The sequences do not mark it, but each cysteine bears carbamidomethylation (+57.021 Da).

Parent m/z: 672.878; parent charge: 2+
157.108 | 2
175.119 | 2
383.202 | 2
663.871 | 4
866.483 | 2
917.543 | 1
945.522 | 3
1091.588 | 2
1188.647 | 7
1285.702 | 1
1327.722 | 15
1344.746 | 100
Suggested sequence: RPPQPIQQPQR
Probability: 0.99
Competing matches: none
PTMs: none
Elemental formula: C58H97N21O16
Calculated monoisotopic mass: 1343.7422 Da
Intensity explained: 87%
Cleavages seen: 5 of 10
Assigned peaks: 157.108 y1-H2O, 175.119 y1, 383.202 y3-NH3, 663.871 prec-H2O++, 866.483 y7, 945.522 b8, 1091.588 y9, 1188.647 y10, 1344.746 prec

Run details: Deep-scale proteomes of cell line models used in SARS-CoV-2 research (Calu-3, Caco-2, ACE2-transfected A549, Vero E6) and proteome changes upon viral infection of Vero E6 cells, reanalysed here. Peptides were produced with trypsin as the protease. Acquired on Orbitrap Fusion Lumos.